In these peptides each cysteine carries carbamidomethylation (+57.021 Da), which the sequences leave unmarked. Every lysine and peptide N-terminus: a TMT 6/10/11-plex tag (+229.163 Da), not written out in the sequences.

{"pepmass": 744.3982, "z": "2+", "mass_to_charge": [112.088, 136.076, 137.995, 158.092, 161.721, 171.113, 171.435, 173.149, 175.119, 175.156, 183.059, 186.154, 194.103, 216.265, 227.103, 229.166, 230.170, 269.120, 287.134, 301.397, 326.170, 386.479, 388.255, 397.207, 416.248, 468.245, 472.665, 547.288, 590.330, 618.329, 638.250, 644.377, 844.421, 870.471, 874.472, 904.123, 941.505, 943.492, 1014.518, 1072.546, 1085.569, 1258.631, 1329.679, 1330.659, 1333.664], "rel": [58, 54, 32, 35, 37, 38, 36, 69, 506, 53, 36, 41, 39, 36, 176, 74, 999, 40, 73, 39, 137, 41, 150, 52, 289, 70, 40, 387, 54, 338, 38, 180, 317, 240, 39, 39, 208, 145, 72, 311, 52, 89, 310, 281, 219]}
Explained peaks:
ion	m/z
y1 +R	175.119
y6	644.377
y8 +PE	870.471
y9 +A	941.505
y10 +M	1072.546
b1 +W	416.248
b2 +M	547.288
b3 +A	618.329
b5 +PE	844.421
b6 +V	943.492
b7 +A	1014.518
b8 +A	1085.569
y1-NH3	158.092
y2-NH3	287.134
a1	388.255
a3	590.330
internal VA	171.113
internal PE	227.103
internal PEV	326.170
internal APEV	397.207
internal PEVAA	468.245
immonium R-NH3	112.088
tag ion	230.170
Ranked matches:
* WMAPEVAAVER | firm, 99%
Modified residues: only the fixed ones
Calculated mass: 1486.7805 Da
Precursor mass error: +0.9 ppm
Explained intensity: 74%
Backbone bonds with an ion: 8 of 10
Peptide ends: one end was not made by the enzyme

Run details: Sample source (organism): Homo sapiens. The sample: material: lysate mix of HEK293, K-562, HepG2 cells and placenta; method: kinobeads pull-down, TMT labelled. The peptides result from digestion with trypsin.